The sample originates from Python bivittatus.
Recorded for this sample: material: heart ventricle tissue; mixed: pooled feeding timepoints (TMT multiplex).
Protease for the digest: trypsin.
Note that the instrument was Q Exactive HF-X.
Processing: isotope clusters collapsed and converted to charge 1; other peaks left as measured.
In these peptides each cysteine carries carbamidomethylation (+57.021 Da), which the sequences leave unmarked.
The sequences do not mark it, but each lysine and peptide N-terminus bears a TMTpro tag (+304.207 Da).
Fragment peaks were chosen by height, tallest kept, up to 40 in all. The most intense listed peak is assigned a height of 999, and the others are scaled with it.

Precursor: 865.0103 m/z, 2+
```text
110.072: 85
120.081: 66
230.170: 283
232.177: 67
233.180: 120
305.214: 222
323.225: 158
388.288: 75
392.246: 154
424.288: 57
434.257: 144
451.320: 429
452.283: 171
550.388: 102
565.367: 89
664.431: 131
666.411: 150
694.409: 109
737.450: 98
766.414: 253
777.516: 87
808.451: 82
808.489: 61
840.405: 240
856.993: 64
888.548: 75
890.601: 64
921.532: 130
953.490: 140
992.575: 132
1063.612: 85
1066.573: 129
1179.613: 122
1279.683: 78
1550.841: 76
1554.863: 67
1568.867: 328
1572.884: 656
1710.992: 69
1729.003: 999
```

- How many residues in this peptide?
  10 residues in total.

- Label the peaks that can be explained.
  451.320 [y1] | 666.411 [y3] | 737.450 [y4] | 808.489 [y5] | 452.283 [b1] | 565.367 [b2] | 694.409 [b3] | 808.451 [b4] | 921.532 [b5] | 992.575 [b6] | 1063.612 [b7] | 424.288 [a1] | 1729.003 [p] | 120.081 [imm F] | 305.214 [whole tag]

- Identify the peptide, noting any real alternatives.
  FLENLAASQK [secure, 99%]

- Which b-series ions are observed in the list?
  b1, b2, b3, b4, b5, b6 and b7.